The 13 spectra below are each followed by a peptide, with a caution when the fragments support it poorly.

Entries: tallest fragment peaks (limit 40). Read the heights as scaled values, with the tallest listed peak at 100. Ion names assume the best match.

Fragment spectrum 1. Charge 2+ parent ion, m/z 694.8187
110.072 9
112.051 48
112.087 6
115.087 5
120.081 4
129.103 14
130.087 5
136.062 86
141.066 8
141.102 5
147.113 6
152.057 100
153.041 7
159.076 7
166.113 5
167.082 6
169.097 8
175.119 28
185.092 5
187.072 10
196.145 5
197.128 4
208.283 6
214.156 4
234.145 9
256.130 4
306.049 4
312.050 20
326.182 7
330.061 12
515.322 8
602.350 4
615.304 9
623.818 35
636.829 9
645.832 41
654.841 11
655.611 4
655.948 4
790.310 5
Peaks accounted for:
* 175.12 = y1+ +R
* 326.18 = y3-NH3+
* 645.83 = precursor-H3PO4++
* 112.09 = Imm-R-NH3
* 120.08 = Imm-F
Candidate sequences:
#1 RGTS[+79.9663]TSFTGAPAR (15%)
#2 RGTSTS[+79.9663]FTGAPAR (15%)
#3 RGTST[+79.9663]SFTGAPAR (10%)
#4 RGT[+79.9663]STSFTGAPAR (10%)
These differ only in where the modification sits.
Measured neutral mass: 1387.623 Da

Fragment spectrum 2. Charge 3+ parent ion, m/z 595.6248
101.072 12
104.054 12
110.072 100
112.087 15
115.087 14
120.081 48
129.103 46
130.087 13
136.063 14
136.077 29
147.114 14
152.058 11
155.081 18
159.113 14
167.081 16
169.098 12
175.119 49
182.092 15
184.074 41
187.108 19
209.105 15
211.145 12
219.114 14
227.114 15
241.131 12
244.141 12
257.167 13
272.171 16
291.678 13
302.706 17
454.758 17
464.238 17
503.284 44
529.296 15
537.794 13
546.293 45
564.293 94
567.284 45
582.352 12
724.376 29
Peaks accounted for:
* 175.12 = y1+ +R
* 272.17 = y2+ +P
* 582.35 = y5+ +PGR
* 291.68 = y5++
* 454.76 = y8++ +PQT
* 503.28 = y9++ +P
* 537.79 = y10-H3PO4++
* 182.09 = b2-H2O+
* 101.07 = a1+
* 110.07 = Imm-H
* 112.09 = Imm-R-NH3
* 136.08 = Imm-Y
Candidate sequences:
#1 QAYHLS[+79.9663]PPQTPGRPR (85%)
#2 QAY[+79.9663]HLSPPQTPGRPR (5%)
These differ only in where the modification sits.
Modified residues: phosphorylation on S6; Theoretical neutral mass: 1783.8519 Da; Matched intensity: 34%; Measured neutral mass: 1783.853 Da

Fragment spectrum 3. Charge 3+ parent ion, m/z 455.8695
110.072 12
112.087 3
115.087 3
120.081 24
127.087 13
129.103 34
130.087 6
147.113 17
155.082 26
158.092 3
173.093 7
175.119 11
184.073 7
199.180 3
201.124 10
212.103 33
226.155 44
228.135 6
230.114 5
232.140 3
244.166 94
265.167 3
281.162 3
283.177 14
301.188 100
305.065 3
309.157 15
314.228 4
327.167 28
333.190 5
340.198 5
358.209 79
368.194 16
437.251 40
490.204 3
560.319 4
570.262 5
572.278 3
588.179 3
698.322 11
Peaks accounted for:
* 175.12 = y1+ +R
* 333.19 = y3+ +SA
* 560.32 = y5+ +NL
* 305.07 = b2+ +HS[+79.9663]
* 588.18 = b5+ +PDA
* 158.09 = y1-NH3+
* 490.20 = b5-H3PO4+
* 110.07 = Imm-H
* 112.09 = Imm-R-NH3
* 120.08 = Imm-F
Candidate sequences:
#1 HS[+79.9663]PDAFANLSAR (90%)
Modified residues: phosphorylation on S2; Theoretical neutral mass: 1364.5874 Da; Matched intensity: 10%; Measured neutral mass: 1364.587 Da

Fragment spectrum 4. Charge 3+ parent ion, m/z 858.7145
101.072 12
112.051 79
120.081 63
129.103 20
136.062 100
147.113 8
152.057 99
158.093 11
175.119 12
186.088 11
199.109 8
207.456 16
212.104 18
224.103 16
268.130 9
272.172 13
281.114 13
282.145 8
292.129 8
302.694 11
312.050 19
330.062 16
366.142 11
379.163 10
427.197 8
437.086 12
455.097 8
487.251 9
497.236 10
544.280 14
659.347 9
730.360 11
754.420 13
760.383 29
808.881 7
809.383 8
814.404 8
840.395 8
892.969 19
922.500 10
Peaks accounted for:
* 147.11 = y1+ +K
* 487.25 = y5+
* 922.50 = y10+
* 892.97 = y19++
* 129.10 = y1-H2O+
* 101.07 = a1+
Candidate sequences:
#1 QS[+79.9663]ANQT[+79.9663]PSNQGPGPKPAPIGPAGDK (85%)
Modified residues: phosphorylation on S2 and phosphorylation on T6; Theoretical neutral mass: 2573.1313 Da; Matched intensity: 10%; Measured neutral mass: 2573.122 Da

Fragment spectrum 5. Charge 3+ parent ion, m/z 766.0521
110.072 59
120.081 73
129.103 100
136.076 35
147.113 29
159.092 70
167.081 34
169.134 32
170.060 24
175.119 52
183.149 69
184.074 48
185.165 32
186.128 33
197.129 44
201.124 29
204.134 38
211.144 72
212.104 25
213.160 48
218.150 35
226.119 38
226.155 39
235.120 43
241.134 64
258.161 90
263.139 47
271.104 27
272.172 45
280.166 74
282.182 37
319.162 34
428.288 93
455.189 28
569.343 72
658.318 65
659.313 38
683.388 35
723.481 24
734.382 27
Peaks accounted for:
* 175.12 = y1+ +R
* 569.34 = y5+
* 683.39 = y6+ +N
* 184.07 = b2-H3PO4+
* 271.10 = b3-H3PO4+
* 110.07 = Imm-H
Candidate sequences:
#1 S[+79.9663]NSLSQLHLPLANSANPPTVR (60%)
#2 SNSLSQLHLPLANS[+79.9663]ANPPTVR (15%)
#3 SNS[+79.9663]LSQLHLPLANSANPPTVR (10%)
These differ only in where the modification sits.
Measured neutral mass: 2295.134 Da

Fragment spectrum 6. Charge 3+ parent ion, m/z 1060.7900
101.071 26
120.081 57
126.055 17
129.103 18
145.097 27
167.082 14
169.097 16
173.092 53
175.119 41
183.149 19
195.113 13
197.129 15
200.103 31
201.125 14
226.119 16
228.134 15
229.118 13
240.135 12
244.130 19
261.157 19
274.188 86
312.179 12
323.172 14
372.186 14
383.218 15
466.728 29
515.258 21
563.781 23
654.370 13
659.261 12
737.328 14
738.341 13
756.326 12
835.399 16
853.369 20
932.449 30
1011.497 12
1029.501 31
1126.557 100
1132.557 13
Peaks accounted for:
* 175.12 = y1+ +R
* 274.19 = y2+ +V
* 195.11 = y3++ +D
* 738.34 = y6+ +GYE
* 835.40 = y7+ +P
* 932.45 = y8+ +P
* 466.73 = y8++
* 1029.50 = y9+ +P
* 515.26 = y9++
* 1126.56 = y10+ +P
* 563.78 = y10++
* 372.19 = y3-NH3+
* 1011.50 = y9-H2O+
* 101.07 = a2+
* 201.13 = ID-CO internal
* 228.13 = IN internal
* 229.12 = ID internal
Candidate sequences:
#1 AGSS[+79.9663]PEMIDADDADLGAINMPPPPGYEDVR (70%)
#2 AGS[+79.9663]SPEMIDADDADLGAINMPPPPGYEDVR (20%)
These differ only in where the modification sits.
Measured neutral mass: 3179.348 Da

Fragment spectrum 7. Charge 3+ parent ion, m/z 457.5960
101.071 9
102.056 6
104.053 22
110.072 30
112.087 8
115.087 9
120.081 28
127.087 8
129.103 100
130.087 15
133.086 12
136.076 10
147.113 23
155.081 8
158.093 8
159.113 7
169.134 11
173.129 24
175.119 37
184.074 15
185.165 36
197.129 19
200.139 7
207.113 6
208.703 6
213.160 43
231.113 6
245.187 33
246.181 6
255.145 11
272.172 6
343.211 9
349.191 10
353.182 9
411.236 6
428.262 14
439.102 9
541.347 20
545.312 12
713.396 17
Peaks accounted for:
* 147.11 = y1+ +K
* 349.19 = y3+ +MA
* 545.31 = y5+ +PV
* 713.40 = b7+
* 129.10 = y1-H2O+
* 130.09 = y1-NH3+
* 200.14 = y2-H2O+
* 353.18 = b3-H2O+
* 102.06 = a1+
* 101.07 = Imm-Q
* 104.05 = Imm-M
Candidate sequences:
#1 EIQAAVTIPVMAK (90%)
Modified residues: none; Theoretical neutral mass: 1369.7639 Da; Matched intensity: 34%; Measured neutral mass: 1369.766 Da

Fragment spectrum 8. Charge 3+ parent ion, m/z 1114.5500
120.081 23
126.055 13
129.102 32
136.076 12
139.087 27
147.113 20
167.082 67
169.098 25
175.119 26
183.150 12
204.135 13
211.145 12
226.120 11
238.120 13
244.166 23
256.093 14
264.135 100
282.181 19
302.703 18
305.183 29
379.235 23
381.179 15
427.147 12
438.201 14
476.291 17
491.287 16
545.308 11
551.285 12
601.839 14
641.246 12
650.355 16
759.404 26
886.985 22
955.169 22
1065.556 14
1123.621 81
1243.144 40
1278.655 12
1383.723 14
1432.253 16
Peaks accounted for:
* 147.11 = y1+ +K
* 204.14 = y2+ +G
* 305.18 = y3+ +T
* 491.29 = y5+ +SV
* 1243.14 = y25++
* 1278.66 = y26++ +A
* 1383.72 = y28++ +PL
* 1432.25 = y29++ +P
* 129.10 = y1-H2O+
* 381.18 = b4-H3PO4+
* 759.40 = b8-H3PO4+
* 282.18 = PLA internal
* 379.24 = PPLA internal
* 476.29 = PPPLA internal
* 120.08 = Imm-F
Candidate sequences:
#1 DVS[+79.9663]PPPLAPSAPAFGSVPSRQPSSAEIQSVTGK (90%)
Modified residues: phosphorylation on S3; Theoretical neutral mass: 3340.6341 Da; Matched intensity: 34%; Measured neutral mass: 3340.628 Da

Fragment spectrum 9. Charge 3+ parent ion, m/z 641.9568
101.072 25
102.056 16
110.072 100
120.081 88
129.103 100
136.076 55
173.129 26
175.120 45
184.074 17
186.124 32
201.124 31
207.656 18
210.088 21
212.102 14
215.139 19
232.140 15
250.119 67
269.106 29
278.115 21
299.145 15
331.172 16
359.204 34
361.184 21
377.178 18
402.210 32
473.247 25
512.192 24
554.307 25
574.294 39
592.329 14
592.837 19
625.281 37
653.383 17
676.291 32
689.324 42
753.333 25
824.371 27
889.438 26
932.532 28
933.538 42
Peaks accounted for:
* 175.12 = y1+ +R
* 269.11 = b2+ +MH
* 512.19 = b4+ +QD
* 625.28 = b5+ +I
* 753.33 = b6+ +Q
* 824.37 = b7+ +A
* 331.17 = y3-H3PO4+
* 402.21 = y4-H3PO4+
* 473.25 = y5-H3PO4+
* 574.29 = y6-H3PO4+
* 689.32 = y7-H3PO4+
* 889.44 = y9-H3PO4+
* 101.07 = Imm-Q
* 110.07 = Imm-H
Candidate sequences:
#1 MHQDIQALSLDTAASS[+79.9663]R (50%)
#2 MHQDIQALSLDTAAS[+79.9663]SR (45%)
These differ only in where the modification sits.
Measured neutral mass: 1922.849 Da

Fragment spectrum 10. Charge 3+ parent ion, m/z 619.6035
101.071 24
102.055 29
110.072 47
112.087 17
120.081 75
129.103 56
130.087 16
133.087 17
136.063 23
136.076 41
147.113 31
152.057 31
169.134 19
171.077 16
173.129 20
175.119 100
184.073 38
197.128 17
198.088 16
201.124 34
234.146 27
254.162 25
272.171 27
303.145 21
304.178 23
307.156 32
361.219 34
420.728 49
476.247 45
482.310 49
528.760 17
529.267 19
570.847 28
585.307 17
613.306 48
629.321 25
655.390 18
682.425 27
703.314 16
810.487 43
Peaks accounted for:
* 175.12 = y1+ +R
* 361.22 = y3+ +SV
* 476.25 = y4+ +D
* 613.31 = y5+ +H
* 307.16 = y5++
* 528.76 = y9++
* 304.18 = b2+ +RF
* 703.31 = b6-H3PO4+
* 102.06 = Imm-E
* 110.07 = Imm-H
* 112.09 = Imm-R-NH3
* 120.08 = Imm-F
Candidate sequences:
#1 RFTNS[+79.9663]DSENLHDSVR (55%)
#2 RFT[+79.9663]NSDSENLHDSVR (40%)
These differ only in where the modification sits.
Measured neutral mass: 1855.789 Da

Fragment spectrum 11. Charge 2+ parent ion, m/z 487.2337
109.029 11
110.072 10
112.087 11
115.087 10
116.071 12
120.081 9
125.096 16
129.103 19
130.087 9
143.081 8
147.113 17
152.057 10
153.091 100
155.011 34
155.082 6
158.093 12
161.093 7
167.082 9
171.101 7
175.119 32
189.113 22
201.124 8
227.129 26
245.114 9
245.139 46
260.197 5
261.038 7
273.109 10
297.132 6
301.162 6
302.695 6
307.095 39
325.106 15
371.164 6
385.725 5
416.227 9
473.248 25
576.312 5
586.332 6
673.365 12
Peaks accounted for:
* 147.11 = y1+ +K
* 260.20 = y2+ +L
* 129.10 = y1-H2O+
* 130.09 = y1-NH3+
Candidate sequences:
#1 ST[+79.9663]SSASLLK (20%)
#2 S[+79.9663]TSSASLLK (20%)
#3 STSS[+79.9663]ASLLK (20%)
#4 STS[+79.9663]SASLLK (20%)
These differ only in where the modification sits.
Measured neutral mass: 972.453 Da

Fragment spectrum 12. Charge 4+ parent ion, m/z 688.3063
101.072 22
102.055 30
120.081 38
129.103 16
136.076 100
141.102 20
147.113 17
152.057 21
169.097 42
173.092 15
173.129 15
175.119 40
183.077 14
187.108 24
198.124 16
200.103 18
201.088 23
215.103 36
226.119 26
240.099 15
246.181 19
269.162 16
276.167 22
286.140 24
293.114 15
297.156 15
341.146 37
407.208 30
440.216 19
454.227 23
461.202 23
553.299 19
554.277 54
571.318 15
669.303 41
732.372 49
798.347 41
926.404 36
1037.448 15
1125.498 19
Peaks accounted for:
* 175.12 = y1+ +R
* 276.17 = y2+ +T
* 407.21 = y3+ +M
* 554.28 = y4+ +F
* 669.30 = y5+ +D
* 798.35 = y6+ +E
* 926.40 = y7+ +Q
* 1125.50 = y9+ +AQ
* 215.10 = b2+ +VD
* 286.14 = b3+ +A
* 440.22 = b5-H2O+
* 553.30 = b6-H2O+
* 187.11 = a2+
* 141.10 = PA-CO internal
* 169.10 = PA internal
* 173.09 = AT internal
* 183.08 = EA-H2O internal
* 200.10 = AQ internal
* 201.09 = EA internal
* 293.11 = YE internal
* 461.20 = PAYE internal
* 101.07 = Imm-Q
* 102.06 = Imm-E
* 120.08 = Imm-F
* 136.08 = Imm-Y
Candidate sequences:
#1 VDAATLPAYEAGS[+79.9663]VAEAQQEDFMTR (55%)
#2 VDAAT[+79.9663]LPAYEAGSVAEAQQEDFMTR (20%)
#3 VDAATLPAY[+79.9663]EAGSVAEAQQEDFMTR (10%)
These differ only in where the modification sits.
Measured neutral mass: 2749.196 Da

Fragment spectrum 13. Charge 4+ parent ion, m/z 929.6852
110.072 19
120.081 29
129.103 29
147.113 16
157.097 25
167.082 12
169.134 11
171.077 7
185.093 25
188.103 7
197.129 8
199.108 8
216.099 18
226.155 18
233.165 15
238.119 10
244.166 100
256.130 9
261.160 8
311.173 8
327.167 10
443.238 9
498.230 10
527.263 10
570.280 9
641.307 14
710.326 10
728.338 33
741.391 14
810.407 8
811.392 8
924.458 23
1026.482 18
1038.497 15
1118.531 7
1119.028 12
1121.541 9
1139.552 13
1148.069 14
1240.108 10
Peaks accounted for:
* 147.11 = y1+ +K
* 244.17 = y2+ +P
* 741.39 = y6+
* 261.16 = b2+ +IF
* 527.26 = b4+ +EH
* 641.31 = b5+ +N
* 728.34 = b6+ +S
* 924.46 = b8+ +PV
* 1038.50 = b9+ +N
* 1139.55 = b10+ +T
* 570.28 = b10++
* 129.10 = y1-H2O+
* 226.16 = y2-H2O+
* 810.41 = y7-H3PO4+
* 1148.07 = y21-H3PO4++
* 1240.11 = y23-H3PO4++
* 710.33 = b6-H2O+
* 1121.54 = b10-H2O+
* 233.17 = a2+
* 157.10 = SP-CO internal
* 167.08 = SP-H2O internal
* 169.13 = PV-CO internal
* 185.09 = SP internal
* 188.10 = NT-CO internal
* 197.13 = PV internal
* 199.11 = TP internal
* 216.10 = NT internal
* 238.12 = PSA-H2O internal
* 256.13 = PSA internal
* 311.17 = PVN internal
* 327.17 = PSAA internal
* 498.23 = PERD internal
* 110.07 = Imm-H
* 120.08 = Imm-F
Candidate sequences:
#1 IFEHNSPVNTPSPSAATEEISKNDLES[+79.9663]PERDPK (80%)
Measured neutral mass: 3714.712 Da

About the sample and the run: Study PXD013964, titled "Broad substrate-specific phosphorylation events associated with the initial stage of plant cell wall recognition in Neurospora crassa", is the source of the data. The sample was obtained from Neurospora crassa. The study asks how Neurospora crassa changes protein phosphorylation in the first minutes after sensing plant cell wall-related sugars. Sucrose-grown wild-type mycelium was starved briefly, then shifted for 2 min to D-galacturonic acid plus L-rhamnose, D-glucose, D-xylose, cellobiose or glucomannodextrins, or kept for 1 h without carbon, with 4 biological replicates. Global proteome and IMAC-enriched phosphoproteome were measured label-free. Protease: trypsin. Spectra were acquired on Q Exactive.